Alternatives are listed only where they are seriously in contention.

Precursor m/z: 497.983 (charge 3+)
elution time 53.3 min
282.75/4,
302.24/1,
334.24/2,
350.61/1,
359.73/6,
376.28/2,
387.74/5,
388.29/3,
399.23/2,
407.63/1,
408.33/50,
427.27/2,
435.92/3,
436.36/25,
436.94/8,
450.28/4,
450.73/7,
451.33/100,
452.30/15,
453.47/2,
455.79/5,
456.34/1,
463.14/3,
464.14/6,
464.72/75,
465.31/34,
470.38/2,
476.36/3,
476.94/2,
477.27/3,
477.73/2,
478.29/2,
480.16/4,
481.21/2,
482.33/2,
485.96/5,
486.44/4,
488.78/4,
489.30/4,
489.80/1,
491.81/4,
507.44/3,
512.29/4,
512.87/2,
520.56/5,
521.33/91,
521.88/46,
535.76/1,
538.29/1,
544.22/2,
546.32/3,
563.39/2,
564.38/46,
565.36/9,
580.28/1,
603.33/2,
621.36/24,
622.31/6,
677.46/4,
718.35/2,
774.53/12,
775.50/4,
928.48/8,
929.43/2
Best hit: [+304.2071]-ASTGPPLIK[+304.2071]
Reliability: 99%
PTMs: a TMTpro tag on the N-terminus and a TMTpro tag on K9
Matched intensity: 71%
Bonds covered: 5 of 8
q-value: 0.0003
Protein's organism: Homo sapiens
Observed mass: 1490.927 Da
Interpreted peaks: 359.73 b5 2+ | 387.74 y4 2+ | 399.23 b6-H2O 2+ | 408.33 b6 2+ | 436.36 y5 2+ | 451.33 y1 | 452.30 y1 isotope | 464.72 b7 2+ or y6 2+ | 521.33 b8 2+ | 564.38 y2 | 565.36 y2 isotope | 621.36 b4 | 622.31 b4 isotope | 677.46 y3 | 718.35 b5 | 774.53 y4 | 775.50 y4 isotope | 928.48 b7 | 929.43 b7 isotope

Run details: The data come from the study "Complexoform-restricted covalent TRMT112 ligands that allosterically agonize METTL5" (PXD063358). The material is from Homo sapiens. Experimental condition: strain: Ramos; material: cells; extract: streptavidin enrichment of probe-labelled proteins (protein-directed ABPP); method: TMT multiplex, MS3, Orbitrap; multiplexed conditions: DMSO or competitors FWG-1A, FWG-1B, FWG-2A, FWG-2B (50 µM, 3 h) followed by alkyne probes FWG-3A, FWG-3B, FWG-4A, FWG-4B (10 µM, 1 h); fraction: 09. Digestion enzyme: trypsin. The fragments were produced by CID. MS2 resolution: low (0.5 m/z tolerance).